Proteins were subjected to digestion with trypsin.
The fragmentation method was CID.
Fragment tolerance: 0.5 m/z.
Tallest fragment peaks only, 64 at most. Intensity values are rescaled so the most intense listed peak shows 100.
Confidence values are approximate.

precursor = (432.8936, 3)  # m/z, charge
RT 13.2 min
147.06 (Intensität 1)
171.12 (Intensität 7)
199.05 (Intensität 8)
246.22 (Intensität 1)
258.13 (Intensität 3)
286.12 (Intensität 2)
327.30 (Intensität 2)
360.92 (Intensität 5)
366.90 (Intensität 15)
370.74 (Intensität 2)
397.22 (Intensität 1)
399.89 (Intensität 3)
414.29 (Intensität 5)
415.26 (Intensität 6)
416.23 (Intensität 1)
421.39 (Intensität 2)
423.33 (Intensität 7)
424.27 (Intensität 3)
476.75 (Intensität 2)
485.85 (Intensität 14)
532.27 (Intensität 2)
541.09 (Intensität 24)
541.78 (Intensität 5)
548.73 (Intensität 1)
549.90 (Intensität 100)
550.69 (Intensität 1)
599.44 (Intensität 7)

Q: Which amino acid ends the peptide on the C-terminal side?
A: R, arginine.

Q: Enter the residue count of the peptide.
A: 12 residues long.

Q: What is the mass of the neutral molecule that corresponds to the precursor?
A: With 1.00728 as the proton mass, (m/z − 1.00728) × 3 = 1295.659 Da.

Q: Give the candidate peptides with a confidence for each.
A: VVQETAHAQSAR
Probability: 0.99

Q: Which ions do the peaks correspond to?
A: 171.12 a2, 199.05 b2, 327.30 b3, 366.90 y10 3+, 421.39 y8 2+, 485.85 y9 2+, 541.09 y10-H2O 2+ or y10-NH3 2+, 549.90 y10 2+, 599.44 y11 2+

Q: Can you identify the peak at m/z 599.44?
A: Assignment for m/z 599.44: y11 2+, i.e. the last 11 residues (VQETAHAQSAR), charge 2+.

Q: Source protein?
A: tRNA-2-methylthio-N(6)-dimethylallyladenosine synthase (miaB, A0A1M5WMC8, Butyrivibrio fibrisolvens), residues 426 to 437.

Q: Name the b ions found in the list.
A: b2 and b3.

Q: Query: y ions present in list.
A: y8, y9, y10 and y11.